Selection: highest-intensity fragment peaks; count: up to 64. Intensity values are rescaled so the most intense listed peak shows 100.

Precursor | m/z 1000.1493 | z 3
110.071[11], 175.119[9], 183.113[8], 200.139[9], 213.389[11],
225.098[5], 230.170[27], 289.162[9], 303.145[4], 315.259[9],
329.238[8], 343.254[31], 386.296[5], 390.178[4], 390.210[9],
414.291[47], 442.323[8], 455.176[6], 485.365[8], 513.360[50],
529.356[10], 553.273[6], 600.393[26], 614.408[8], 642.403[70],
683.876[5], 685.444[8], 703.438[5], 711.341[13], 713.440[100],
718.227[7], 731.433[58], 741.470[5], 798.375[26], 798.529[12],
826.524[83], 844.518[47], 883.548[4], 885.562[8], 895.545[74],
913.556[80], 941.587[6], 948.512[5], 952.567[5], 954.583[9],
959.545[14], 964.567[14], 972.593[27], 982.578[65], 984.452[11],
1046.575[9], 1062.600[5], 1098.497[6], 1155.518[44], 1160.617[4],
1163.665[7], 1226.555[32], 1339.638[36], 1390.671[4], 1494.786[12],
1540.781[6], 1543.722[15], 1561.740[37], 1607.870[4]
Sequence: (tmt)-VLSAMINSNDDNGVLAGNWSGTYTGGR (0.90)
Mods: a TMT 6/10/11-plex tag on the N-terminus
Elemental formula: C124[13C]4H201N36[15N]O44S
Precursor error: -6.4 ppm
Intensity explained: 31%
Cleavages seen: 17 of 26
Species: Homo sapiens
Fragment ions: 175.119 = y1, 289.162 = y3, 390.210 = y4, 553.273 = y5, 711.341 = y7, 798.375 = y8, 984.452 = y9, 1098.497 = y10, 1155.518 = y11, 1226.555 = y12, 1339.638 = y13, 329.238 = b1, 442.323 = b2, 529.356 = b3, 600.393 = b4, 731.433 = b5, 844.518 = b6, 1543.722 = b13-NH3, 703.438 = a5, 230.170 = cleaved tag

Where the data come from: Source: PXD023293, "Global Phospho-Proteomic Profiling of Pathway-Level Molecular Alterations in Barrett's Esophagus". Sample: Homo sapiens. The sample: material: esophageal biopsy; multiplexed: Barrett's esophagus, paired adjacent normal and non-Barrett's control biopsies. Digested with trypsin. The spectra were recorded on Q Exactive HF-X. Fragment m/z values are singly charged equivalents where a charge could be assigned, and as recorded otherwise.